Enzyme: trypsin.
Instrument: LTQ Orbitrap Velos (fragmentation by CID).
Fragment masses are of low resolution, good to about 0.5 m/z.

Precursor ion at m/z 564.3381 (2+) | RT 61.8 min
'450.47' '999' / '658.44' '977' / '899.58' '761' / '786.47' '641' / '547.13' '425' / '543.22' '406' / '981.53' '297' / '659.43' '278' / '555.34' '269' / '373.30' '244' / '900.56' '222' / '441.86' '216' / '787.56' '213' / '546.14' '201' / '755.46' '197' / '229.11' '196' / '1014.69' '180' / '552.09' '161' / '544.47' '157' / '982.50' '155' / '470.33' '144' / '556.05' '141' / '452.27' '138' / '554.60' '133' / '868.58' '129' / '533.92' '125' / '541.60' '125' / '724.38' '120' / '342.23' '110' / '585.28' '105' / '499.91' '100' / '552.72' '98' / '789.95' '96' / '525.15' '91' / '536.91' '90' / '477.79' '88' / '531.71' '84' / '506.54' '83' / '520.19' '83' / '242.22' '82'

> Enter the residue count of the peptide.
Peptide length = 10 residues.

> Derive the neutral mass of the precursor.
Multiplying (m/z − 1.00728) by 2 gives a neutral mass of 1126.662 Da.

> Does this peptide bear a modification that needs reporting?
No, none to report.

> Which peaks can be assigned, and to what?
229.11 -> b2, 242.22 -> y2-H2O, 342.23 -> b3, 373.30 -> y3, 450.47 -> y8²⁺, 452.27 -> b4-H2O, 470.33 -> b4, 543.22 -> y5, 555.34 -> prec-H2O²⁺, 585.28 -> b5, 658.44 -> y6, 659.43 -> y6 iso1, 755.46 -> b7, 786.47 -> y7, 787.56 -> y7 iso1, 868.58 -> b8, 899.58 -> y8, 900.56 -> y8 iso1, 981.53 -> b9, 982.50 -> b9 iso1, 1014.69 -> y9

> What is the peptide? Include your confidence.
LDLQDGILIK 0.99

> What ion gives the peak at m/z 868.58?
The peak at m/z 868.58 is the ion b8, which here means the first 8 residues (LDLQDGIL), charge 1+.

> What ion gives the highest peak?
m/z 450.47 represents y8²⁺, namely the last 8 residues (LQDGILIK), charge 2+.